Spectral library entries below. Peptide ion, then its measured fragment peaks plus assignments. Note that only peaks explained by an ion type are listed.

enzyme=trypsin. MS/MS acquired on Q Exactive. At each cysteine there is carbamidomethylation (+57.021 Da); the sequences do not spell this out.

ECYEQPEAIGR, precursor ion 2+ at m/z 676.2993
102.055 5 a1+
136.075 56 imm. Y
175.118 7 y1+
232.139 26 y2+
272.068 32 b2-H2O+
290.079 29 b2+
293.112 23 int. YE
416.259 5 y4+
435.133 20 b3-H2O+
453.140 6 b3+
564.172 6 b4-H2O+
642.357 100 y6+
753.388 5 y7-NH3+
770.410 22 y7+
899.453 17 y8+
1062.514 22 y9+
Estimated confidence: 0.99